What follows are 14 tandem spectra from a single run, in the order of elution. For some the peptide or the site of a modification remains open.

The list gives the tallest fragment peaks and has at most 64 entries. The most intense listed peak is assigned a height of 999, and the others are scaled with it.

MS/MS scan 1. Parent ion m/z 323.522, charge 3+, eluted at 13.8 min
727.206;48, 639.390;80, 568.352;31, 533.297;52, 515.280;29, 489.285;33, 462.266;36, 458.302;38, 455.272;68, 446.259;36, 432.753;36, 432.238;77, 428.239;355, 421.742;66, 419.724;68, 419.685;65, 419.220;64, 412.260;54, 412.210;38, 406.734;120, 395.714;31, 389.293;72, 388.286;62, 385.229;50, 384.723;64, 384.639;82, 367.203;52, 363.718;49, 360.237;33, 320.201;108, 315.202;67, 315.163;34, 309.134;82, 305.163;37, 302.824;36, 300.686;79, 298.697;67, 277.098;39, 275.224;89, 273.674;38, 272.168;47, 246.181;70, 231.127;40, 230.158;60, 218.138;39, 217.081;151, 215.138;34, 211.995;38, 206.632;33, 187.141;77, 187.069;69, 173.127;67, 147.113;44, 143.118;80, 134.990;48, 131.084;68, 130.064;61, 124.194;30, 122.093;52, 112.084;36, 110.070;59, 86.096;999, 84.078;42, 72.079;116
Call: ISEAIHK[+43.0058]K (55%); or ISEAIHKK[+43.0058] (30%)
The site of the modification is ambiguous.
Identified fragments, taking the likeliest candidate:
86.10: imm. L/I
110.07: imm. H
147.11: y1
173.13: a2
320.20: y5^2+
384.72: y6^2+
419.72: y7-17^2+
428.24: y7^2+
455.27: y3
568.35: y4
639.39: y5

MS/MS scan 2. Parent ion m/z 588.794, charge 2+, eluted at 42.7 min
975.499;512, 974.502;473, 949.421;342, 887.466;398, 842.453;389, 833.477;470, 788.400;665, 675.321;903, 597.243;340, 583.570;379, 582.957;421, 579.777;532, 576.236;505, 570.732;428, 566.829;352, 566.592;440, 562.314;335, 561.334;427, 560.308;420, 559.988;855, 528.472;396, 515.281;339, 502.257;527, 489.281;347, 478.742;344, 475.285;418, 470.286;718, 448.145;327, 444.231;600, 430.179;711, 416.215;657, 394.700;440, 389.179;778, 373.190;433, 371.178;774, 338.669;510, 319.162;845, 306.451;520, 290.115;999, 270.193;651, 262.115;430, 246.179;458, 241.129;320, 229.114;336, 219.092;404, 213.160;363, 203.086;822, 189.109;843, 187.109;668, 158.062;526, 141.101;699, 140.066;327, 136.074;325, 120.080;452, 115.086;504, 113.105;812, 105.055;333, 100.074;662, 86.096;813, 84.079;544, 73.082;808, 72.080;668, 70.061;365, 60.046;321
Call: MASVLVC[+57.0215]PDGK (99%)
Elemental formula: C49H85N13O16S2
Theoretical neutral mass: 1175.5679 Da
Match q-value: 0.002
Identified fragments:
60.05: imm. S
72.08: imm. V
86.10: imm. L/I
187.11: y2-17
203.09: b2
290.12: b3
319.16: y3
371.18: b4-18
373.19: int LVC[+57.0215]
389.18: b4
394.70: y7^2+
416.22: y4
444.23: y8^2+
478.74: y9-18^2+
576.24: y5
579.78: precursor-18^2+
675.32: y6
788.40: y7
887.47: y8
974.50: y9
975.50: y9 13C

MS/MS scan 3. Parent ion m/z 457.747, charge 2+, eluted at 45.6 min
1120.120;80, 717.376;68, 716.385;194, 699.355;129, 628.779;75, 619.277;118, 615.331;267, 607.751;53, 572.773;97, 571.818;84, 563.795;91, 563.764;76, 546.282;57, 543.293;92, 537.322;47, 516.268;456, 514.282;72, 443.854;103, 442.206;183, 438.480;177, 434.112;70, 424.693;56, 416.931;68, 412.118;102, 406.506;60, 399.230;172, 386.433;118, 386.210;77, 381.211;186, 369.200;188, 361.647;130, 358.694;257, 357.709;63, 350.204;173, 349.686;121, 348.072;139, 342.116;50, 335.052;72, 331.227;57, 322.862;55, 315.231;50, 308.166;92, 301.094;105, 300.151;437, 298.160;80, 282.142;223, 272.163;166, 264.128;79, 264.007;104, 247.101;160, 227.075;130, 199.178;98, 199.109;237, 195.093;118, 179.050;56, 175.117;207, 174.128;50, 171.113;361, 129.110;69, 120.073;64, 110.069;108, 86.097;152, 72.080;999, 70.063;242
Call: [+27.9949]-AVTVFGHR (85%)
Elemental formula: C41H63N13O11
Theoretical neutral mass: 913.4770 Da
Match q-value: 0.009
Identified fragments:
72.08: imm. V
110.07: imm. H
171.11: a2
175.12: y1
199.11: b2
272.16: a3
282.14: b3-18
300.15: b3
308.17: y5^2+
349.69: y6-18^2+
358.69: y6^2+
369.20: y3
381.21: b4-18
399.23: b4
516.27: y4
546.28: b5
615.33: y5
699.36: y6-17
716.39: y6

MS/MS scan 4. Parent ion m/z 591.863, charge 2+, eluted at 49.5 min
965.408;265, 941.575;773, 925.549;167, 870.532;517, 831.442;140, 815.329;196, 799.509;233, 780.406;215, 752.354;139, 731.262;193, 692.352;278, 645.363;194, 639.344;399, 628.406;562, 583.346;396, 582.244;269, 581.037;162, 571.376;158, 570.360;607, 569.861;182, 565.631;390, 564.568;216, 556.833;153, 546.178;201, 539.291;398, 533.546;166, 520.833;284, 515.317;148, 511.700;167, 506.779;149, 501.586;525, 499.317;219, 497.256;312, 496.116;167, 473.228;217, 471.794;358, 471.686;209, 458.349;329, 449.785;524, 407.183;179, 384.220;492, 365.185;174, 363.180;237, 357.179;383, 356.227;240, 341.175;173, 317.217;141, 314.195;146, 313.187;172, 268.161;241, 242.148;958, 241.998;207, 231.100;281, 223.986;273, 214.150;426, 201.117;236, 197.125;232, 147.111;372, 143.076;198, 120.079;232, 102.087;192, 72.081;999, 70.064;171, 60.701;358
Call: AAVAAK[+43.0058]TPLGIK (90%)
Elemental formula: C53H95N15O15
Theoretical neutral mass: 1181.7132 Da
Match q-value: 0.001
Identified fragments:
70.06: imm. P
72.08: imm. V
147.11: y1
242.15: b3
313.19: b4
317.22: y3
356.23: a5
384.22: b5
520.83: y10^2+
583.35: precursor-17^2+
628.41: y6
639.34: b7-17
799.51: y7
870.53: y8
941.58: y9

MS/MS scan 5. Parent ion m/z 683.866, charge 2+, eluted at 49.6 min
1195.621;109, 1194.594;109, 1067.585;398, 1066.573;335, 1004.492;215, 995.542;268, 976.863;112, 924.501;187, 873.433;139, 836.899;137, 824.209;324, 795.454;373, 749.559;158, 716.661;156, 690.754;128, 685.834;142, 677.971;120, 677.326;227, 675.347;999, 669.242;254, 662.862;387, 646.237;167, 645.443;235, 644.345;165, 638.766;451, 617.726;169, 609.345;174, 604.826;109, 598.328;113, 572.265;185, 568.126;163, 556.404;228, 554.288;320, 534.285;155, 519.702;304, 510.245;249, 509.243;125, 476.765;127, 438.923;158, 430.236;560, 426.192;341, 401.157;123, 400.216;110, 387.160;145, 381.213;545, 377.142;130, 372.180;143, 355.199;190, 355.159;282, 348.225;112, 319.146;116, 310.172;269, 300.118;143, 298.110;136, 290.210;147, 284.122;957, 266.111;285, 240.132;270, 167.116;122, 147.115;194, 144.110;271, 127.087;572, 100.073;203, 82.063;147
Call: K[+43.0058]EAAESTLLAYK (65%); or [+43.0058]-KEAAESTLLAYK (20%)
The site of the modification is ambiguous.
Identified fragments, taking the likeliest candidate:
147.12: y1
284.12: b2-17
310.17: y2
355.16: b3-17
381.21: y3
426.19: b4-17
572.27: b5
675.35: precursor-17^2+
795.45: y7
873.43: b8
924.50: y8
995.54: y9
1066.57: y10
1067.59: y10 13C
1195.62: y11

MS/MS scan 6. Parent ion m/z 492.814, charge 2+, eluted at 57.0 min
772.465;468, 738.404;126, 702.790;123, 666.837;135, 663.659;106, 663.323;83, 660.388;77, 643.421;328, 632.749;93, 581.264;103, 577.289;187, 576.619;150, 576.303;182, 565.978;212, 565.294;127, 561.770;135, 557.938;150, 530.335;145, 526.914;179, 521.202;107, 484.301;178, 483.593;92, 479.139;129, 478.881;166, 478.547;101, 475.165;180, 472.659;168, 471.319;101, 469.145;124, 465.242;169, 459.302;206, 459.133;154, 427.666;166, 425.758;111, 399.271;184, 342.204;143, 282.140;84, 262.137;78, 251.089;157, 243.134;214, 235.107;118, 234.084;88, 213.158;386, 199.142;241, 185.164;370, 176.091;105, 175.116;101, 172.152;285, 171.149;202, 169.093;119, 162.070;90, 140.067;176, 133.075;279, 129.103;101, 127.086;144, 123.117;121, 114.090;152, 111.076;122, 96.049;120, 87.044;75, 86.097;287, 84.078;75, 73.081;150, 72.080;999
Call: VLELALK[+43.0058]R (90%)
Elemental formula: C44H81N13O12
Theoretical neutral mass: 983.6128 Da
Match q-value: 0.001
Identified fragments:
72.08: imm. V
86.10: imm. L/I
175.12: y1
185.16: a2
213.16: b2
342.20: b3
459.30: y3
484.30: precursor-17^2+
530.34: y4
643.42: y5
772.47: y6

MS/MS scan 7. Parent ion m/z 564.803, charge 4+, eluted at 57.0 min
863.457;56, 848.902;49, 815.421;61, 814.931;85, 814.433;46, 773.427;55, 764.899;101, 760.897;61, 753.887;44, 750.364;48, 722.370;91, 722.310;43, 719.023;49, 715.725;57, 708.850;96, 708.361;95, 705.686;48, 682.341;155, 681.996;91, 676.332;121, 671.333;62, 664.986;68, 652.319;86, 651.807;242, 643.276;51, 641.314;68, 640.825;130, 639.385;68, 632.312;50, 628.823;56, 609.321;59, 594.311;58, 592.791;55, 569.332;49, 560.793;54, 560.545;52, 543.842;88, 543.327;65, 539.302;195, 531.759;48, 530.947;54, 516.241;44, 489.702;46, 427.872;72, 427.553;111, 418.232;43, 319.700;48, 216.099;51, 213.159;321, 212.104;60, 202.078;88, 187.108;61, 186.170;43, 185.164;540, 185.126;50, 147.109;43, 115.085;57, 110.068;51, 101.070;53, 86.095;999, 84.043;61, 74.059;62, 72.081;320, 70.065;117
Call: LVSNSQVILPNSENTVGGHLR plus a sodium ion in place of a proton (+21.982 Da), site not determined (40%)
Identified fragments:
70.07: imm. P
72.08: imm. V
74.06: imm. T
84.04: imm. Q-17
86.10: imm. L/I
101.07: imm. Q
185.16: a2
186.17: a2 13C
187.11: int VS
212.10: int PN
213.16: b2
216.10: int SQ
418.23: y8-18^2+
539.30: y5
560.55: precursor-17^4+
560.79: precursor-17^4+ 13C
651.81: y12^2+
708.36: y13^2+
764.90: y14^2+
814.43: y15^2+
814.93: y15^2+ 13C

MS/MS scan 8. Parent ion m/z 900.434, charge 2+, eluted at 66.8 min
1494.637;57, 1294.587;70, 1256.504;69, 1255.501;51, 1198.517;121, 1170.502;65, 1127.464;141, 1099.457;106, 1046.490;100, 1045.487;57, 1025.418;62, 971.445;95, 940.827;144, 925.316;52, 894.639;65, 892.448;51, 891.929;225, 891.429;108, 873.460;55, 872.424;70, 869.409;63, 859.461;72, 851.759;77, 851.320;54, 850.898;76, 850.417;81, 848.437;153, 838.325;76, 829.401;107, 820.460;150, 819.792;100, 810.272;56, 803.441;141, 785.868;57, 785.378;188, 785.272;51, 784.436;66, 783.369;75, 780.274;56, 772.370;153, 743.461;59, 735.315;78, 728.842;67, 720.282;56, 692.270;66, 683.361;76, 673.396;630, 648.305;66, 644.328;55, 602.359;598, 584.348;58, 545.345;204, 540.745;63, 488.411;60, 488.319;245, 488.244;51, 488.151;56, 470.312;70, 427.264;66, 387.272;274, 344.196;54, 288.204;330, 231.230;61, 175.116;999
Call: VMLYHQGC[+47.9847]FAGGTVLR (90%)
Elemental formula: C78H122N22O23S2
Theoretical neutral mass: 1798.8495 Da
Identified fragments:
175.12: y1
288.20: y2
344.20: b3
387.27: y3
470.31: y4-18
488.32: y4
545.35: y5
584.35: y6-18
602.36: y6
644.33: b5
673.40: y7
728.84: y13^2+
772.37: b6
785.38: y14^2+
803.44: y8-17
820.46: y8
829.40: b7
850.90: y15^2+
891.43: precursor-18^2+
891.93: precursor-17^2+
971.45: y9
1127.46: b9
1170.50: a10
1198.52: b10
1255.50: b11
1256.50: b11 13C
1494.64: b14-18

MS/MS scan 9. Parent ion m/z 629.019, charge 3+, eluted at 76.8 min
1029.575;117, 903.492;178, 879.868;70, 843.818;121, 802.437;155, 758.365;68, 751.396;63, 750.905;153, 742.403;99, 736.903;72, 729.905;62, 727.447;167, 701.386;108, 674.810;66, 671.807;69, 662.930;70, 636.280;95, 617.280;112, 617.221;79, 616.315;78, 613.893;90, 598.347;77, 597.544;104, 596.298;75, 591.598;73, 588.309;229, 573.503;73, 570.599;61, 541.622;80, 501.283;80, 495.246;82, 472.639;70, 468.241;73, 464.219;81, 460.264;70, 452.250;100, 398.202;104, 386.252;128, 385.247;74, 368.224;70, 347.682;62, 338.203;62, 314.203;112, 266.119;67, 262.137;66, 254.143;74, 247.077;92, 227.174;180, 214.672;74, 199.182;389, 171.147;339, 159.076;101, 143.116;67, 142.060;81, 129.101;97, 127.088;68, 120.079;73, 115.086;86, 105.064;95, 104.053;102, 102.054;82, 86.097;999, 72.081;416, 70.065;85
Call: ILSAPETK[+43.0058]VTTLENGLR (40%)
Identified fragments:
70.07: imm. P
72.08: imm. V
86.10: imm. L/I
102.05: imm. E
159.08: int SA
199.18: a2
227.17: b2
314.20: b3
385.25: b4
452.25: y8^2+
588.31: y5
701.39: y6
742.40: y13-17^2+
750.91: y13^2+
802.44: y7
903.49: y8

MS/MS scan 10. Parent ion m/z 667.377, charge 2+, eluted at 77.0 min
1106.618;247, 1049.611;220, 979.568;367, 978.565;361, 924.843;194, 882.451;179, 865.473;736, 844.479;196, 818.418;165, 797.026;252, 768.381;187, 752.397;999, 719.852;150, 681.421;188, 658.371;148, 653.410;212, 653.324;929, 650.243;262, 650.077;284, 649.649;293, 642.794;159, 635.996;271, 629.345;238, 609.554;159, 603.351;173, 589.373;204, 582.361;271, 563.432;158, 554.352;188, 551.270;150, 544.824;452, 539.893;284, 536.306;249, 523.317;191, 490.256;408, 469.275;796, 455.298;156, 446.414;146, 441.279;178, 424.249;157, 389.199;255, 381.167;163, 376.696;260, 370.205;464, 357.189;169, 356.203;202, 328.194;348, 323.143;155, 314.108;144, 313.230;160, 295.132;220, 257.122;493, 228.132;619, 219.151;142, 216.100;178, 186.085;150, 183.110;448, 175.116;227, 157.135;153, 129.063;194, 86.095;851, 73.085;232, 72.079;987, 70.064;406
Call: unassigned

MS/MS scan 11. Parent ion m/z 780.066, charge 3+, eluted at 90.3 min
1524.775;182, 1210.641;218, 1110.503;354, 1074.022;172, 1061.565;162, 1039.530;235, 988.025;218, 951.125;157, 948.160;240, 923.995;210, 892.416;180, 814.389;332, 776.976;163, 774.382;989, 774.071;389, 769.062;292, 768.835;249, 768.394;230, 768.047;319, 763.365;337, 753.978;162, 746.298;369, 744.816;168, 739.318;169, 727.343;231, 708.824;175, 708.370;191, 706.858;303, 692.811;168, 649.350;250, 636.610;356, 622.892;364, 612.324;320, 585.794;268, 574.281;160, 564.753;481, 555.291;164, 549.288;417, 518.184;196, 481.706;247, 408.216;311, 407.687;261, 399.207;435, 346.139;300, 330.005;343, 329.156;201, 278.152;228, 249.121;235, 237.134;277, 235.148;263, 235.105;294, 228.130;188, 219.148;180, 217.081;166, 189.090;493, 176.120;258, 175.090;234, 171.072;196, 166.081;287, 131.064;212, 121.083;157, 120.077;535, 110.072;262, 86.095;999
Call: ESFQN[+0.9840]GTLHLIGLLSDGGVHSR (80%)
Identified fragments:
86.10: imm. L/I
110.07: imm. H
189.09: a2
217.08: b2
235.11: int SF
237.13: int VH
278.15: y5^2+
346.14: b3-18
399.21: y3
407.69: y8^2+
549.29: y11^2+
555.29: y5
612.32: y6
727.34: y7
774.07: precursor-18^3+
774.38: precursor-17^3+
814.39: y8
924.00: y18^2+
988.03: y19^2+
1061.57: y20^2+
1074.02: b21-17^2+
1110.50: b10-18
1210.64: y12

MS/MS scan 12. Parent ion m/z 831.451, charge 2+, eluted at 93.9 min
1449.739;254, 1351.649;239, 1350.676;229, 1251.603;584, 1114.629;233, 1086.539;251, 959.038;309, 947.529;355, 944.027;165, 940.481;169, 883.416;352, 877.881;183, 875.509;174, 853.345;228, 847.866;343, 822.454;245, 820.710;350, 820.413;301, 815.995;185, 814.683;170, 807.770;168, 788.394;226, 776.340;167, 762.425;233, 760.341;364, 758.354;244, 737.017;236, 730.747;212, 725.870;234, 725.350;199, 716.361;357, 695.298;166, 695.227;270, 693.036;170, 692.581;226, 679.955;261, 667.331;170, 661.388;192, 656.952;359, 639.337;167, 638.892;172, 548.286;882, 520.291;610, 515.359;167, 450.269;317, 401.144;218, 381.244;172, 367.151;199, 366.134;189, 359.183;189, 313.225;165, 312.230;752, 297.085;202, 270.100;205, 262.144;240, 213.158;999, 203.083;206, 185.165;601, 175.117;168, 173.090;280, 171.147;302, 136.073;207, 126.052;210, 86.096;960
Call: VLVVC[+57.0215]SELTIPT[+27.9949]FR (55%); or VLVVC[+57.0215]SELT[+27.9949]IPTFR (30%)
The site of the modification is ambiguous.
Identified fragments, taking the likeliest candidate:
86.10: imm. L/I
175.12: y1
185.17: a2
213.16: b2
312.23: b3
548.29: y4
667.33: y11-17^2+
716.36: y12-18^2+
762.43: y6
822.45: precursor-18^2+
875.51: y7
1114.63: b10
1251.60: y10
1350.68: y11
1449.74: y12

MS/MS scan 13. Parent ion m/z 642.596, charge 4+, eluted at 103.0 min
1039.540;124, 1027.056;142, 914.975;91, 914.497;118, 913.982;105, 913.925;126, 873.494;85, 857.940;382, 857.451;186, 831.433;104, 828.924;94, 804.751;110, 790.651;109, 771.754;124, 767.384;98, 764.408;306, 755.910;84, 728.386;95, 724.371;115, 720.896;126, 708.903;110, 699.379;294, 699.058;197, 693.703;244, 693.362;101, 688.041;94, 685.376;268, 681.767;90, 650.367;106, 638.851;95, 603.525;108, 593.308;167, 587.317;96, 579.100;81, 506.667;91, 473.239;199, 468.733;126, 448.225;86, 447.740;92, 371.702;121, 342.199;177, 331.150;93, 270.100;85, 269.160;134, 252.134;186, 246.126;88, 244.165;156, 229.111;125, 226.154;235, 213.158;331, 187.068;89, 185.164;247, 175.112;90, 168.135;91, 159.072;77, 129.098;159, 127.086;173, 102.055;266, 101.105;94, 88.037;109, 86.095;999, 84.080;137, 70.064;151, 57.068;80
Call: IVEMPK[+43.0058]LGESAAIEALKEWGQPK (45%); or LVEMPK[+43.0058]LGESAAIEAIKEWGQPK (45%)
Mass alone cannot separate the I and L versions.
Identified fragments, taking the likeliest candidate:
70.06: imm. P
84.08: imm. K-17
86.10: imm. L/I
102.06: imm. E
185.16: a2
213.16: b2
226.15: y2-18
244.17: y2
269.16: int PK[+43.0058]
342.20: b3
447.74: b8-17^2+
473.24: b4
593.31: y10^2+
685.38: y12^2+
699.06: y19^3+
720.90: y13^2+
724.37: b6-17
755.91: y14-17^2+
764.41: y14^2+
828.92: y15^2+
857.45: y16^2+
913.98: y17^2+
1039.54: y9-17

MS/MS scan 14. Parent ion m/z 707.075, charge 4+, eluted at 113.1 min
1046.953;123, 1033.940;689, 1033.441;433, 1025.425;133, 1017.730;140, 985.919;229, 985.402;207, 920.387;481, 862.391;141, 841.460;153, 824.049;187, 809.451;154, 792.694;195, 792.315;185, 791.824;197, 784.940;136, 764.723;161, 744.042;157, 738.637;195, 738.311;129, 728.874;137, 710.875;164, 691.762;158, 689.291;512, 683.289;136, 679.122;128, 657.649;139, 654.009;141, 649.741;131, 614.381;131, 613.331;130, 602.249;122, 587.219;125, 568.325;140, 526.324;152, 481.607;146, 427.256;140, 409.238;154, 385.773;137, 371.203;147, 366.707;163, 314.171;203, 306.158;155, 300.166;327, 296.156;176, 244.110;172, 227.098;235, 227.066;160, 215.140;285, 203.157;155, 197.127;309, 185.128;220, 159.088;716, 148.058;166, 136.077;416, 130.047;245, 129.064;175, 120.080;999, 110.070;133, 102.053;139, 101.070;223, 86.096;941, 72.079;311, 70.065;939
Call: unassigned

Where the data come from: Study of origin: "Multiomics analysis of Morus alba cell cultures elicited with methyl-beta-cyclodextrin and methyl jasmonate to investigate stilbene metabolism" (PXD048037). The analysed material came from Morus alba. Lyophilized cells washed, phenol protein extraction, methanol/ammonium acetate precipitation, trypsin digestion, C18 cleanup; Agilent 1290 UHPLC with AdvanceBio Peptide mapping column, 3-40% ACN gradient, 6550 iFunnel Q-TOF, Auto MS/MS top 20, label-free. Conditions of this sample: material: suspension culture cells; extract: total protein, phenol extraction, tryptic digest. Digestion enzyme: trypsin. MS2 spectra: CID, acquired on 6550 iFunnel Q-TOF LC/MS.